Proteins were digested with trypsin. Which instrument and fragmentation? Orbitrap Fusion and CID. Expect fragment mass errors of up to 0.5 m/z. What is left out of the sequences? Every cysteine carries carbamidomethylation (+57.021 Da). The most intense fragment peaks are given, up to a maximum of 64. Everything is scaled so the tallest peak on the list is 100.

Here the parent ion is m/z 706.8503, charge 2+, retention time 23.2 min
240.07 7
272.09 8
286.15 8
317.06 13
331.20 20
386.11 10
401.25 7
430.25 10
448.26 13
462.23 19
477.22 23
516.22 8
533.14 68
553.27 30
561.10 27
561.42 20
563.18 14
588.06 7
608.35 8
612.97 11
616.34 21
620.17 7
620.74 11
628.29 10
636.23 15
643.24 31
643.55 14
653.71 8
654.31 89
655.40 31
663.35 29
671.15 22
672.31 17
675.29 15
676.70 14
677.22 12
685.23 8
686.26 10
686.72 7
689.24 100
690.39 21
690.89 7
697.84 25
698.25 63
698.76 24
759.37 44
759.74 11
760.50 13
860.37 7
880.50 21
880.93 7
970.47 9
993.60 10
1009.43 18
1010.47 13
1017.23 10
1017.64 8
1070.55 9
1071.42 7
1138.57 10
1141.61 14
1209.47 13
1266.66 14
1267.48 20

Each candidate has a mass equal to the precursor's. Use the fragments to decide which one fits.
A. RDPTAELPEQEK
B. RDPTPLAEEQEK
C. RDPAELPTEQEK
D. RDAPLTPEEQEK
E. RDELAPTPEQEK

D, peptide RDAPLTPEEQEK.

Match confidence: almost certain
Annotated peaks: y4 533.14; y6 +PE 759.37; y7 +T 860.37; y9 +PL 1070.55; y10 +A 1141.61; b2 +RD 272.09; b5 +APL 553.27; b6 +T 654.31; b8 +PE 880.50; b9 +E 1009.43; b11 +QE 1266.66; y4-NH3 516.22; b6-H2O 636.23; precursor-H2O(2+) 698.25; b6 isotope 655.40; b9 isotope 1010.47; y9 isotope 1071.42